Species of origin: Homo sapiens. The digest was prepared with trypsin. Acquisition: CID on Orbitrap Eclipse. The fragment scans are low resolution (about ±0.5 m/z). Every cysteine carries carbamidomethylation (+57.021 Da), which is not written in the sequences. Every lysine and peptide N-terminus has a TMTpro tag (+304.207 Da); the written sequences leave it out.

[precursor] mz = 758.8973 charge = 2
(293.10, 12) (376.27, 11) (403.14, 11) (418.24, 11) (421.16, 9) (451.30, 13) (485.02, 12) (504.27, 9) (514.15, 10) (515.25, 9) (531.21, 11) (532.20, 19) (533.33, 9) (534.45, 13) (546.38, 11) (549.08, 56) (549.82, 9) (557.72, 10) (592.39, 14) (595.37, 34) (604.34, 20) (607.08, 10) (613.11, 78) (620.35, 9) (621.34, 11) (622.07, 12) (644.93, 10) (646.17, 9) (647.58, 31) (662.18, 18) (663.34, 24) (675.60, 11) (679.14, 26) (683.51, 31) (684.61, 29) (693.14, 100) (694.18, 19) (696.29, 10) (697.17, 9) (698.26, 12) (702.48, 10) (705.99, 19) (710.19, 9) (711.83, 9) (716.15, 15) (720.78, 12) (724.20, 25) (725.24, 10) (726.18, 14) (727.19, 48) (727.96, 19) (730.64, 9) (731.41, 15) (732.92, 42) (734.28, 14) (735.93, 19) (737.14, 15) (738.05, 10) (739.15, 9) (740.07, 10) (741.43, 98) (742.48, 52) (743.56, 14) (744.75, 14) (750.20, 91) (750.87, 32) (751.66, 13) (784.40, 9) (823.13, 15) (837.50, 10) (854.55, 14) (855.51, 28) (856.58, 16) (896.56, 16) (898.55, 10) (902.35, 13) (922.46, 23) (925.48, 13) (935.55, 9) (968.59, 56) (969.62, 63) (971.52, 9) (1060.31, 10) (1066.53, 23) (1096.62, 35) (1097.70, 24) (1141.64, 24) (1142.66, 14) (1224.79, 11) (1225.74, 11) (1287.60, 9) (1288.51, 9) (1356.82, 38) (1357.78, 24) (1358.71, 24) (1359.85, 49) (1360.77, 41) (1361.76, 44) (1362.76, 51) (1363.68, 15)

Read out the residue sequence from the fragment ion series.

Precursor m/z 758.8973 at 2+ works out to 1515.780 Da neutral mass.

y-ion series, C-terminus onward, starting at 19.018 (water plus a proton):
y2 293.10: +274.08 = tentatively C(+57.02) + N, or H + H, order unknown
y3 421.16: +128.06 = Q
y4 549.08: +127.92 = Q
y5 662.18: +113.10 = L/I
y? 971.52: +309.34 = a gap, left open
The gap from the last y ion to the whole peptide (MH+) is 545.27, which corresponds to tentatively L/I + Q, after taking off the terminal +304.21, order unknown

b ions: N-terminus first, starting mass one proton (1.007):
b1 418.24: +417.23 = L/I with the terminal +304.21
b2 546.38: +128.14 = Q
b3 683.51: +137.13 = H
b4 784.40: +100.89 = T
b5 855.51: +71.11 = A
b6 968.59: +113.08 = L/I
b7 1096.62: +128.03 = Q
b8 1224.79: +128.17 = Q
(MH+ - H2O) less the final b ion: 273.99 = tentatively C(+57.02) + N, or H + H, order unknown

So far the sequence reads LQHTALQQ[274.08 Da], with masses in place of the unread parts. L is written for L/I.

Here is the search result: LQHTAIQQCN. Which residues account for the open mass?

C(+57.02)N weighs 274.074, for the gap of 274.08.
Total: 1515.779 Da calculated, 1515.780 Da from the precursor.

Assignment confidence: confident, 99%
Fragment ions: 293.10 y2 | 403.14 y3-H2O | 418.24 b1 | 421.16 y3 | 531.21 y4-H2O | 532.20 y4-NH3 | 533.33 y4-NH3+i | 546.38 b2 | 549.08 y4 | 613.11 b8(2+) | 662.18 y5 | 683.51 b3 | 693.14 b9(2+) | 750.20 p-H2O(2+) | 750.87 p-NH3(2+) | 784.40 b4 | 837.50 b5-H2O | 855.51 b5 | 856.58 b5+i | 968.59 b6 | 971.52 y8 | 1096.62 b7 | 1097.70 b7+i | 1224.79 b8